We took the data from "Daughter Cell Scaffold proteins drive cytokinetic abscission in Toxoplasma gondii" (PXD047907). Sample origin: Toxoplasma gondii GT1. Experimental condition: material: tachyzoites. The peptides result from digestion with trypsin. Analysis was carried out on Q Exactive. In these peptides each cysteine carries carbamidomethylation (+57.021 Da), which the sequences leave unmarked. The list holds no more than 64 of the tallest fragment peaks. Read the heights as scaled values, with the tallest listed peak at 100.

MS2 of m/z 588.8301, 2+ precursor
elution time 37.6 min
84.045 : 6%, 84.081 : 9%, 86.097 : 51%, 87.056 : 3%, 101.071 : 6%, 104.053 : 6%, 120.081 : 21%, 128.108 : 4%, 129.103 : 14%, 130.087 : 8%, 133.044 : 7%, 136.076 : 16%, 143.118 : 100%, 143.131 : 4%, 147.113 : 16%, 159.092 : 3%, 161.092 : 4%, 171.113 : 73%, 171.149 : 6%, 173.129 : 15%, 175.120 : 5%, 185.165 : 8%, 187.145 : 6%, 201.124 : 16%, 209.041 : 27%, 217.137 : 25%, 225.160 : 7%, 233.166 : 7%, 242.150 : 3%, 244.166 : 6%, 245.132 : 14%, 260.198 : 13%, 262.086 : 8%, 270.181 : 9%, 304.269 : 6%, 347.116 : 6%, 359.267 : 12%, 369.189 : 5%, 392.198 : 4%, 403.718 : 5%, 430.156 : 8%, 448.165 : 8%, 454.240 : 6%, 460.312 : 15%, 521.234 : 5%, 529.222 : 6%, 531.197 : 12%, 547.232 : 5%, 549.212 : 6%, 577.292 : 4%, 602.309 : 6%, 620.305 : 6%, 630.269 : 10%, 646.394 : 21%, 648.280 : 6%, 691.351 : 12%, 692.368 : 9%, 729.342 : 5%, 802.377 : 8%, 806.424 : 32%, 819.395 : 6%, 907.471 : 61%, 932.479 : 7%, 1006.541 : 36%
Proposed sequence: AVVTCWTVLK
Confidence: confident, 99%
Alternative assignments: -
Precursor error: +7.1 ppm
Matched intensity: 65%
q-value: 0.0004
From protein: Phosphoglycerate mutase (TGGT1_297060, S7UKZ1)
Protein's organism: Toxoplasma gondii
Neutral mass: 1175.646 Da
Order not fixed by the main ion series: A1-V2
Explained peaks:
84.045 : 6% [unknown], 84.081 : 9% [imm K-NH3], 86.097 : 51% [imm L/I], 87.056 : 3% [unknown], 101.071 : 6% [unknown], 104.053 : 6% [unknown], 120.081 : 21% [unknown], 128.108 : 4% [unknown], 129.103 : 14% [y1-H2O], 130.087 : 8% [y1-NH3], 133.044 : 7% [imm C(cam)], 136.076 : 16% [unknown], 143.118 : 100% [a2], 143.131 : 4% [unknown], 147.113 : 16% [y1], 159.092 : 3% [imm W], 161.092 : 4% [unknown], 171.113 : 73% [b2], 171.149 : 6% [unknown], 173.129 : 15% [int(VT-CO)], 175.120 : 5% [unknown], 185.165 : 8% [unknown], 187.145 : 6% [unknown], 201.124 : 16% [int(VT)], 209.041 : 27% [unknown], 217.137 : 25% [unknown], 225.160 : 7% [unknown], 233.166 : 7% [unknown], 242.150 : 3% [unknown], 244.166 : 6% [unknown], 245.132 : 14% [unknown], 260.198 : 13% [y2], 262.086 : 8% [int(TC)], 270.181 : 9% [b3], 304.269 : 6% [unknown], 347.116 : 6% [int(CW)], 359.267 : 12% [y3], 369.189 : 5% [unknown], 392.198 : 4% [unknown], 403.718 : 5% [y6++], 430.156 : 8% [int(TCW-H2O)], 448.165 : 8% [int(TCW)], 454.240 : 6% [y7++], 460.312 : 15% [y4], 521.234 : 5% [unknown], 529.222 : 6% [unknown], 531.197 : 12% [unknown], 547.232 : 5% [int(VTCW)], 549.212 : 6% [int(TCWT)], 577.292 : 4% [unknown], 602.309 : 6% [unknown], 620.305 : 6% [unknown], 630.269 : 10% [unknown], 646.394 : 21% [y5], 648.280 : 6% [unknown], 691.351 : 12% [unknown], 692.368 : 9% [unknown], 729.342 : 5% [unknown], 802.377 : 8% [unknown], 806.424 : 32% [y6], 819.395 : 6% [unknown], 907.471 : 61% [y7], 932.479 : 7% [unknown], 1006.541 : 36% [y8]